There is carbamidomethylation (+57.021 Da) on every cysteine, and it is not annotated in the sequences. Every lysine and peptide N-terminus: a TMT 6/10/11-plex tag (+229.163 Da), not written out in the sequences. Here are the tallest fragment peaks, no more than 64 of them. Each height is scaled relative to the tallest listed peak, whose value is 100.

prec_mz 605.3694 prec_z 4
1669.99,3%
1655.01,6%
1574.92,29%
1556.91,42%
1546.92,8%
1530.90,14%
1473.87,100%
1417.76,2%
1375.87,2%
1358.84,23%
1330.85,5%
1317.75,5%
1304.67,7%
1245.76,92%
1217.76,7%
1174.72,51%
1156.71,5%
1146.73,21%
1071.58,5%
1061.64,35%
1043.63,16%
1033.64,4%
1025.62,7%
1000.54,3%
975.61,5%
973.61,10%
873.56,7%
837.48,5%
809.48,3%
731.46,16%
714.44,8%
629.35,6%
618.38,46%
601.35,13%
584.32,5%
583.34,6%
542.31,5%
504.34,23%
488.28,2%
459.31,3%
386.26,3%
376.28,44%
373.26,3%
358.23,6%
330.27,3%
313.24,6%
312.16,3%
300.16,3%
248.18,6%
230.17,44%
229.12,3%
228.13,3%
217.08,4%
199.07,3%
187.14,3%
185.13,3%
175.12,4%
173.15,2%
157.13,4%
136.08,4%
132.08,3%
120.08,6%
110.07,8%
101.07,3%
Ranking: {"QTGKTSIAIDTIINQK": "99%"}
Modifications: only the fixed ones
Formula: C98[13C]12H191N24[15N]3O32
Monoisotopic mass: 2417.4462 Da
Precursor mass error: +0.9 ppm
Share of listed intensity explained: 81%
Backbone bonds with an ion: 12 of 15
Peak assignments:
376.28,y1
504.34,y2
618.38,y3
731.46,y4
358.23,b1
873.56,b4
1061.64,b6
1174.72,b7
1245.76,b8
1358.84,b9
1473.87,b10
1574.92,b11
601.35,y3-NH3
714.44,y4-NH3
1043.63,b6-H2O
1156.71,b7-H2O
1556.91,b11-H2O
1669.99,b12-H2O
1033.64,a6
1146.73,a7
1217.76,a8
1330.85,a9
1546.92,a11
157.13,internal IA-CO
185.13,internal IA
199.07,internal DT-H2O
217.08,internal DT
228.13,internal IN
229.12,internal ID
300.16,internal AID
459.31,internal KT
101.07,immonium Q
230.17,cleaved tag

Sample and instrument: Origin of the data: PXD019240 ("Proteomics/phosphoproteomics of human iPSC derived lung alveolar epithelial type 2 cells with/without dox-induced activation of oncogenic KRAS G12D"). The biological source of the sample is Homo sapiens. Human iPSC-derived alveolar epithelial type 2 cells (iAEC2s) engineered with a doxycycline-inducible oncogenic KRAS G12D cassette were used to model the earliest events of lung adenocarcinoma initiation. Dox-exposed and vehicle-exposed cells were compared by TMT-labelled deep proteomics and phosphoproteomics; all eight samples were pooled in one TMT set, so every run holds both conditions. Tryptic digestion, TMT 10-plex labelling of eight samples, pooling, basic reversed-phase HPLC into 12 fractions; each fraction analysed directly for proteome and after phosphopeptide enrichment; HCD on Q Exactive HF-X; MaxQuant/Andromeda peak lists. The sample: strain: iPSC line with NKX2-1 GFP and SFTPC tdTomato reporters; material: iPSC-derived alveolar epithelial type 2 cells; genotype: doxycycline-inducible KRAS G12D in AAVS1; extract: whole proteome; tmt mix: doxycycline vs vehicle. Proteolysis was carried out with trypsin. Analysis was carried out on Q Exactive HF-X. The peak lists were processed by MaxQuant, which moves fragments of known charge to their 1+ m/z.